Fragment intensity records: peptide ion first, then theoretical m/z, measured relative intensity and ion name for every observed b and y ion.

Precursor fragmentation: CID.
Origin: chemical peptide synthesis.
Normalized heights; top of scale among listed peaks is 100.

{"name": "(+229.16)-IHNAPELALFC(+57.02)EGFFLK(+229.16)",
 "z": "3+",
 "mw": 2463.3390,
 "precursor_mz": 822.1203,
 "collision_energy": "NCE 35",
 "productMz": [1389.744, 1335.762, 1276.660, 1188.694, 1129.591, 1075.610, 1061.553, 1045.043, 1004.573, 993.024, 988.501, 969.561, 936.002, 914.966, 900.484, 891.489, 851.957, 841.432, 840.518, 787.436, 783.497, 762.446, 748.400, 730.894, 695.376, 668.385, 665.393, 638.833, 636.428, 594.851, 565.299, 538.309, 502.790, 489.360, 485.284, 480.313, 446.248, 376.276, 343.254, 333.200, 297.682],
 "int": [4, 7, 12, 12, 27, 8, 4, 51, 4, 2, 79, 14, 3, 94, 23, 6, 3, 49, 41, 17, 23, 9, 26, 5, 11, 30, 13, 21, 58, 54, 5, 51, 9, 51, 3, 3, 5, 100, 10, 2, 1],
 "ion": ["y9", "b10", "y8", "b9", "y7", "b8", "y16^2", "b16^2", "b7", "y15^2", "b15^2", "y6", "y14^2", "b14^2", "y13^2", "b6", "y12^2", "b13^2", "y5", "y11^2", "y4", "b5", "b11^2", "y10^2", "y9^2", "b10^2", "b4", "y8^2", "y3", "b9^2", "y7^2", "b8^2", "b7^2", "y2", "y6^2", "b2", "b6^2", "y1", "b1", "b4^2", "b3^2"]}

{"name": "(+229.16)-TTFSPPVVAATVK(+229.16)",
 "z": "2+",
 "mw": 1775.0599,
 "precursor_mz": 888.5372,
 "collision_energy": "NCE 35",
 "productMz": [1445.857, 1400.799, 1344.809, 1301.730, 1200.683, 1197.740, 1129.646, 1110.708, 1058.608, 1013.656, 959.540, 916.603, 817.534, 763.419, 718.466, 666.366, 647.429, 579.334, 576.392, 555.858, 507.331, 475.344, 432.266, 376.276, 331.218],
 "int": [8, 4, 10, 6, 10, 27, 7, 100, 14, 14, 14, 2, 14, 3, 22, 69, 15, 25, 15, 10, 3, 10, 17, 19, 4],
 "ion": ["y12", "b12", "y11", "b11", "b10", "y10", "b9", "y9", "b8", "y8", "b7", "y7", "y6", "b5", "y5", "b4", "y4", "b3", "y3", "y9^2", "y8^2", "y2", "b2", "y1", "b1"]}

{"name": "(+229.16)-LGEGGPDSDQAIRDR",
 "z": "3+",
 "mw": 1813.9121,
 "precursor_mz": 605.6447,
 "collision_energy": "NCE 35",
 "productMz": [1256.596, 1185.558, 1057.500, 960.486, 942.473, 855.441, 820.908, 763.394, 758.427, 740.414, 736.840, 708.329, 643.361, 615.297, 586.786, 586.340, 529.318, 480.746, 437.230, 400.276, 379.717, 343.254, 315.688, 290.146, 175.119],
 "int": [1, 1, 33, 3, 3, 51, 100, 7, 4, 2, 15, 1, 36, 2, 2, 9, 23, 85, 2, 3, 64, 6, 4, 3, 6],
 "ion": ["b11", "b10", "b9", "y8", "b8", "b7", "b14^2", "b13^2", "y6", "b6", "y14^2", "y13^2", "b5", "y11^2", "y10^2", "b4", "b3", "y8^2", "y7^2", "b2", "y6^2", "b1", "y5^2", "y2", "y1"]}

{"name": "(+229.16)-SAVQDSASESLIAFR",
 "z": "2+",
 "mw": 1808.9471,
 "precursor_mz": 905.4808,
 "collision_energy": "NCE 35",
 "productMz": [1635.843, 1493.759, 1488.774, 1422.722, 1417.737, 1323.654, 1304.653, 1195.595, 1191.569, 1104.537, 1080.568, 993.536, 975.494, 922.499, 888.462, 835.467, 817.425, 747.383, 730.393, 711.865, 706.425, 662.331, 619.393, 615.366, 506.309, 487.308, 393.224, 388.239, 322.187, 317.202],
 "int": [6, 10, 5, 12, 10, 22, 8, 23, 8, 14, 100, 10, 5, 11, 16, 6, 9, 2, 86, 2, 27, 2, 9, 17, 4, 26, 5, 22, 2, 10],
 "ion": ["b14", "y14", "b13", "y13", "b12", "y12", "b11", "y11", "b10", "b9", "y10", "y9", "b8", "y8", "b7", "y7", "b6", "y14^2", "b5", "y13^2", "y6", "y12^2", "y5", "b4", "y4", "b3", "y3", "b2", "y2", "b1"]}